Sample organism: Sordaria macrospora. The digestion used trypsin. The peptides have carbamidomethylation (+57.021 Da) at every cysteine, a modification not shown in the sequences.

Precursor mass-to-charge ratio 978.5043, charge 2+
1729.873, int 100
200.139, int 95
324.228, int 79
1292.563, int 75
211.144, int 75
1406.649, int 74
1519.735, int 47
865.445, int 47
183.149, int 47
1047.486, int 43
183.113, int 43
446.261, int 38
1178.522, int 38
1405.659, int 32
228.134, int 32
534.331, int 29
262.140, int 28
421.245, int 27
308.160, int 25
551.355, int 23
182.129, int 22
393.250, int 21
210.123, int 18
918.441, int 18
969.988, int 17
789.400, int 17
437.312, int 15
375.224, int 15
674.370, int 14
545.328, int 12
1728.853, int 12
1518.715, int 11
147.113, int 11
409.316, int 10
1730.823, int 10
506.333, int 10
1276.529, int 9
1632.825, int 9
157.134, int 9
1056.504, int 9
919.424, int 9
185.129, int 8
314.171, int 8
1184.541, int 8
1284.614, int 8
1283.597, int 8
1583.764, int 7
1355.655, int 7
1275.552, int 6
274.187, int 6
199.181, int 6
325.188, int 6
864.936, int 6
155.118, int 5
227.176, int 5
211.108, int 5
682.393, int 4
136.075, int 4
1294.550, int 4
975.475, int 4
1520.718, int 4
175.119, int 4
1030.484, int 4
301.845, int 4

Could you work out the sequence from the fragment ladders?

Precursor m/z 978.5043, charge 2+, neutral mass 1954.994 Da.

y-ion ladder, read starting at the C-terminus, from H2O plus a proton (19.018):
y1 147.113: +128.095 = K
y2 262.140: +115.027 = D
y3 375.224: +113.084 = L/I
y4 446.261: +71.037 = A
y5 545.328: +99.067 = V
y6 674.370: +129.042 = E
y7 789.400: +115.030 = D
y8 918.441: +129.041 = E
y9 1047.486: +129.045 = E
y10 1178.522: +131.036 = M
y11 1292.563: +114.041 = N
y12 1405.659: +113.096 = L/I
Delta mass, final y ion to intact peptide (MH+): 550.34 = an unread stretch

With a proton (1.007) as the starting point, the b ladder from the N-terminus reads:
b2 228.134: +227.127 = possibly A + R, or L/I + N, or Q + V (order not shown)
b3 325.188: +97.054 = P
b5 551.355: +226.167 = perhaps L/I + L/I

The steps fix (227.127 Da)P(226.167 Da)LNMEEDEVALDK, where a mass stands for residues that they leave open. I and L are not distinguished.

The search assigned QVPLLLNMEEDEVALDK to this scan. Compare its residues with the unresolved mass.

227.127: QV, 227.127 by calculation
226.167: LL, 226.168 by calculation
Total: 1954.992 Da calculated, 1954.994 Da from the precursor.

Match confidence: confident, 99%
Peak identities:
m/z 147.113: y1
m/z 157.134: internal-AL-CO
m/z 183.149: internal-PL-CO
m/z 185.129: internal-AL
m/z 199.181: internal-LL-CO
m/z 200.139: a2
m/z 210.123: b2-H2O
m/z 211.108: b2-NH3
m/z 211.144: internal-PL
m/z 227.176: internal-LL
m/z 228.134: b2
m/z 262.140: y2
m/z 308.160: b3-NH3
m/z 324.228: internal-PLL
m/z 325.188: b3
m/z 375.224: y3
m/z 421.245: b4-NH3
m/z 437.312: internal-PLLL
m/z 446.261: y4
m/z 534.331: b5-NH3
m/z 545.328: y5
m/z 551.355: b5
m/z 674.370: y6
m/z 682.393: internal-PLLLNM
m/z 789.400: y7
m/z 864.936: y15++
m/z 918.441: y8
m/z 969.988: precursor-NH3++
m/z 1047.486: y9
m/z 1178.522: y10
m/z 1275.552: y11-NH3
m/z 1292.563: y11
m/z 1405.659: y12
m/z 1728.853: y15